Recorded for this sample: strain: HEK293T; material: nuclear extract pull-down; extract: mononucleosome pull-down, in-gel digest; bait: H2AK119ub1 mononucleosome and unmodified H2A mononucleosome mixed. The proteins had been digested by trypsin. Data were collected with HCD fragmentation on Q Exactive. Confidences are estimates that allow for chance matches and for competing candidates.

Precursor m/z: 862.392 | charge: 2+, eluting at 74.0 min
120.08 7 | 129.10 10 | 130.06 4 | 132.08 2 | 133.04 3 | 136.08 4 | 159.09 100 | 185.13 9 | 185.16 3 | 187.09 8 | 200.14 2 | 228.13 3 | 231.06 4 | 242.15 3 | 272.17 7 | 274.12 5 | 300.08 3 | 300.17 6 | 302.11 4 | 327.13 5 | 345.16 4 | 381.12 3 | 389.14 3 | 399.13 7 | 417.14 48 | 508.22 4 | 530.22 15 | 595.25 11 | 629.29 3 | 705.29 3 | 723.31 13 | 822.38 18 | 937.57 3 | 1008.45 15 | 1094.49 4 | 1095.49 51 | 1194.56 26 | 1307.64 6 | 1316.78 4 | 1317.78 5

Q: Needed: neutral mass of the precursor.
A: 1722.769 Da [(m/z − 1.00728) × 2].

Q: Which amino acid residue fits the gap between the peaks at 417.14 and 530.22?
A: The step is 113.08; leucine or isoleucine (L/I) has residue mass 113.08 and matches it.

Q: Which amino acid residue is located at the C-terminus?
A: R (arginine).

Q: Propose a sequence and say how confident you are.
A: DDWLVSWVQSYC(cam)R(+10) (0.99)

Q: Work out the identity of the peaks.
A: [(185.13, "y(1)"), (345.16, "y(2)"), (508.22, "y(3)"), (595.25, "y(4)"), (723.31, "y(5)"), (822.38, "y(6)"), (1008.45, "y(7)"), (1095.49, "y(8)"), (1194.56, "y(9)"), (1307.64, "y(10)"), (231.06, "b(2)"), (417.14, "b(3)"), (530.22, "b(4)"), (629.29, "b(5)"), (399.13, "b(3)-18"), (389.14, "a(3)"), (200.14, "int(VQ-28)"), (228.13, "int(VQ)"), (272.17, "int(WL-28)"), (274.12, "int(SW)"), (300.17, "int(WL)"), (302.11, "int(DW)"), (133.04, "imm. C(cam)"), (136.08, "imm. Y"), (159.09, "imm. W")]

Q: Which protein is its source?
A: DNA-dependent protein kinase catalytic subunit (PRKDC, P78527), residues 3270 to 3282.